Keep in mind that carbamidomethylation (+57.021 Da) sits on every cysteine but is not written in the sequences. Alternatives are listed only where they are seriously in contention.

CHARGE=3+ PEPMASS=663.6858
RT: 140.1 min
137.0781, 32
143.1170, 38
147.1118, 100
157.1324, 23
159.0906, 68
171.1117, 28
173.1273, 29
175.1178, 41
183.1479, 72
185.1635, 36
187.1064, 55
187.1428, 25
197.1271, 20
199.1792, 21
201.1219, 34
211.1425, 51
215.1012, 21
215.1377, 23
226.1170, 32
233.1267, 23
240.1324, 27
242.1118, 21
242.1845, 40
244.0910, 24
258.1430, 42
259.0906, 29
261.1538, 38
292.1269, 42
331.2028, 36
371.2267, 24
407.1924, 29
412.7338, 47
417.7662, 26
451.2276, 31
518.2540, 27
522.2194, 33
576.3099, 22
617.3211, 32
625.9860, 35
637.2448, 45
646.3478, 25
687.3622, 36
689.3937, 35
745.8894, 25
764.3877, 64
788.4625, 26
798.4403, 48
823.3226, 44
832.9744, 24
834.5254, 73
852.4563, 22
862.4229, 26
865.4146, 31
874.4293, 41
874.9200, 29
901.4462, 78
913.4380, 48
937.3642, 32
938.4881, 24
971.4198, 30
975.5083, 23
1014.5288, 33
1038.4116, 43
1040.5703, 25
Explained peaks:
147.1118  y1
242.1845  b2
261.1538  y2
371.2267  b3
451.2276  y7(2+)
518.2540  y4
617.3211  y5
625.9860  y15(3+)
764.3877  y6
862.4229  b7
874.4293  y14(2+)
901.4462  y7
975.5083  b8
1014.5288  y8
Shortlist:
1. LKEEYQALIHFVEQNK (confidence 0.99)
Chemical formula: C91H141N23O27
Theoretical neutral mass: 1988.0367 Da
Error: -0.6 ppm
Intensity explained: 26%
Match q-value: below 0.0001
Protein: Ubiquitin-fold modifier-conjugating enzyme 1 (UFC1, A0A671VRQ1)
Residues: 32-47
Organism: Sparus aurata
Neutral mass: 1988.036 Da
Residues whose order the peaks leave open: E4-A7, E13-Q14

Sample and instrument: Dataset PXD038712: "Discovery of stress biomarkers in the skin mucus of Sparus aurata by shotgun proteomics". Taxon: Sparus aurata. The sample: material: skin mucus; treatment: hypoxia. The digestion used trypsin. Spectrometer: Q Exactive.